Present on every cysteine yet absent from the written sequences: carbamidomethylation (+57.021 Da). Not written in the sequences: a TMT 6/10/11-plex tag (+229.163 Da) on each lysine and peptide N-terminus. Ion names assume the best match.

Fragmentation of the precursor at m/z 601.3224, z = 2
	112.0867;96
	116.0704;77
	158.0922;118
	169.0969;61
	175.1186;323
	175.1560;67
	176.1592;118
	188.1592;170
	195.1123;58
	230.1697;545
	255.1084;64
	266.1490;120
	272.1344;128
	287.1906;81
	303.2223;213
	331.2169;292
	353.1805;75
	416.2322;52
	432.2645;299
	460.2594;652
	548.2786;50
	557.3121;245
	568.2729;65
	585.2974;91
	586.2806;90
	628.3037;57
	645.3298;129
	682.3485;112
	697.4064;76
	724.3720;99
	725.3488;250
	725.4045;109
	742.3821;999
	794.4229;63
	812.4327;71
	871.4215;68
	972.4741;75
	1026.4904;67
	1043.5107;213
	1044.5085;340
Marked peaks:
175.1186 y(1)
548.2786 y(5)
645.3298 y(6)
742.3821 y(7)
871.4215 y(8)
331.2169 b(1)
460.2594 b(2)
557.3121 b(3)
725.4045 b(5)
812.4327 b(6)
158.0922 y(1)-NH3
272.1344 y(2)-NH3
628.3037 y(6)-NH3
724.3720 y(7)-H2O
725.3488 y(7)-NH3
794.4229 b(6)-H2O
303.2223 a(1)
432.2645 a(2)
697.4064 a(5)
169.0969 internal PA
195.1123 internal PP
266.1490 internal PPA
353.1805 internal PPAS
568.2729 internal PPASTN
112.0867 imm R-NH3
230.1697 intact tag
Call: TEPPASTNR 99%
PTMs: only the fixed ones
Calculated monoisotopic mass: 1200.6302 Da
Precursor error: +0.1 ppm
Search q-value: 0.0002
Source protein: Fibronectin type-III domain-containing protein 3A (FNDC3A, Q9Y2H6)
Position in protein: 1148-1156
Taxon: Homo sapiens

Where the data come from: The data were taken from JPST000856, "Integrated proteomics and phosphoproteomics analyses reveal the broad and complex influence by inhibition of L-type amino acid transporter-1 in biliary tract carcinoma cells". Taxonomy: Homo sapiens. Sample conditions: strain: KKU-213; material: biliary tract cancer cells; extract: whole proteome. Protein cleavage by trypsin. The measurements were made on Q Exactive.